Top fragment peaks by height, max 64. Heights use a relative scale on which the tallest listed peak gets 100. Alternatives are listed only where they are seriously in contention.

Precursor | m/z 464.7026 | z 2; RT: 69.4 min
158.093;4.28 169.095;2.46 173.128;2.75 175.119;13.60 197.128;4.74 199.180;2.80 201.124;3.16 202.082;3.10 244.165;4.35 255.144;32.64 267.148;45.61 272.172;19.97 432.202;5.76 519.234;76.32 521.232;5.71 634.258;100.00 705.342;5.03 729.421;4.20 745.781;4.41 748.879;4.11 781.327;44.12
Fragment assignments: 634.258 y5+; 519.234 y4+; 267.148 a2+; 781.327 y6+; 255.144 y2-NH3+; 272.172 y2+; 175.119 y1+; 432.202 y3+; 158.093 y1-NH3+
Likeliest peptide: FFDSC[Carbamidomethyl]PR
Match probability: 0.99
Mods: carbamidomethylation on C5; Elemental formula: C41H57N11O12S; Theoretical neutral mass: 927.3909 Da; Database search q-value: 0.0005; Observed mass: 927.391 Da

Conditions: The sample: organism: Trichodesmium; material: colonies of mixed morphology; setting: open ocean surface, subtropical Atlantic; extract: SDS protein extract, tryptic digest. Enzyme used for proteolysis: trypsin. Measurements were performed with Q Exactive HF as the instrument.